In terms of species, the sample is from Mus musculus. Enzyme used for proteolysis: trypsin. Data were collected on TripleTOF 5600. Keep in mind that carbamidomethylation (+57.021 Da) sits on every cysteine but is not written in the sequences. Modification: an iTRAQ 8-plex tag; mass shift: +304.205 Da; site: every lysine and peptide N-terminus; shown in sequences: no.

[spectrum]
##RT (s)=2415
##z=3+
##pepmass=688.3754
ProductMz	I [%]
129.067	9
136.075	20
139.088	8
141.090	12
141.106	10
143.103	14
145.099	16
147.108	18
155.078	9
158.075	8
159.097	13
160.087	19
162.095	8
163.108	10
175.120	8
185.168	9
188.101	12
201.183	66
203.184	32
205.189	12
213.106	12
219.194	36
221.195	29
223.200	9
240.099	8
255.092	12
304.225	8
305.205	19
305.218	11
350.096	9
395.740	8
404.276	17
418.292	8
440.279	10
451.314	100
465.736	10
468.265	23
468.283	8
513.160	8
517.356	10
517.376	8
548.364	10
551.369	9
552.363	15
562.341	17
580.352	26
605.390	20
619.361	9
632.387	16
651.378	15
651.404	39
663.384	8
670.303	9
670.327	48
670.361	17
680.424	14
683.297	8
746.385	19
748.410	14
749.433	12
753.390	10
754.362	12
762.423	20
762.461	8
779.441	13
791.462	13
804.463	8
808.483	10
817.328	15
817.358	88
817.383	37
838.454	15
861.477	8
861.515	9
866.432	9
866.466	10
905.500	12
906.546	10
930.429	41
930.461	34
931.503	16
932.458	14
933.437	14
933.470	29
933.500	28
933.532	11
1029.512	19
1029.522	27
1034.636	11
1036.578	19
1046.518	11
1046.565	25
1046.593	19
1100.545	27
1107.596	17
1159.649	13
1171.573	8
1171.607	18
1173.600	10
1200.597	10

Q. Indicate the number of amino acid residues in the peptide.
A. It contains 13 residues.

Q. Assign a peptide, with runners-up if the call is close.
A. YSDM(+15.99)IVAAIQAEK
Reliability: 0.99

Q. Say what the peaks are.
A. 451.314 (y1), 580.352 (y2), 651.404 (y3), 779.441 (y4), 468.283 (b1), 670.327 (b3), 817.358 (b4), 930.461 (b5), 1029.522 (b6), 1100.545 (b7), 1171.607 (b8), 562.341 (y2-18), 762.423 (y4-17), 746.385 (y11-17^2+), 1107.596 (b8-64), 440.279 (a1), 350.096 (internal SDM(+15.99)), 136.075 (immonium Y)

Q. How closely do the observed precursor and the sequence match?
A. The theoretical m/z is 688.3816, which gives an error of -9.0 ppm.